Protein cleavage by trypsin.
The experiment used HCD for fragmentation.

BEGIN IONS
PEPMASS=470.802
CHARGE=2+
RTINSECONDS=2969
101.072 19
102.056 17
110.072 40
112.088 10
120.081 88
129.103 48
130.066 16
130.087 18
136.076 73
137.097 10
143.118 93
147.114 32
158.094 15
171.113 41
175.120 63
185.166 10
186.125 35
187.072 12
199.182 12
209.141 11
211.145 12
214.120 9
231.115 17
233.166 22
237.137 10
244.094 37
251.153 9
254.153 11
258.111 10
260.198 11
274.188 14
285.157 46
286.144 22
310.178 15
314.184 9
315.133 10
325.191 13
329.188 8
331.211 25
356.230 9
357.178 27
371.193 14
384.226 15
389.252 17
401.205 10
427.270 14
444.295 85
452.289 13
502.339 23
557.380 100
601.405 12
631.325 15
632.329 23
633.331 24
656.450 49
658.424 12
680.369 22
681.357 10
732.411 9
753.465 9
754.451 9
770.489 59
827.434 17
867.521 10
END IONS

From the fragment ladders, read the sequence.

Charge 2+ and m/z 470.802 put the neutral mass of the precursor at 939.589 Da.

y ions: C-terminus first, starting mass water plus a proton (19.018):
y1 175.120: +156.102 = R
y2 274.188: +99.068 = V
y3 331.211: +57.023 = G
y4 444.295: +113.084 = L/I
y5 557.380: +113.085 = L/I
y6 656.450: +99.070 = V
y7 770.489: +114.039 = N
Gap from the last y ion to MH+: 170.11 = a mass that would fit A + V, or G + L/I

From the N-terminus, the b series, with one proton (1.007) as its origin:
b2 171.113: +170.106 = a mass that would fit A + V, or G + L/I
b3 285.157: +114.044 = N
b4 384.226: +99.069 = V

Result: [170.106]NVLLGVR, incomplete where a mass is shown. Each L may be isoleucine.

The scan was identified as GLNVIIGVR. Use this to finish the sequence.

170.106: GL, 170.106 by calculation
Its calculated mass is 939.587 Da, and the precursor gives 939.589.

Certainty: secure
Fragment assignments: 175.120 [y1] | 274.188 [y2] | 331.211 [y3] | 444.295 [y4] | 557.380 [y5] | 656.450 [y6] | 770.489 [y7] | 171.113 [b2] | 285.157 [b3] | 384.226 [b4] | 158.094 [y1-NH3] | 314.184 [y3-NH3] | 427.270 [y4-NH3] | 753.465 [y7-NH3] | 143.118 [a2] | 356.230 [a4] | 186.125 [int(NV-CO)] | 214.120 [int(NV)] | 112.088 [Imm-R-NH3]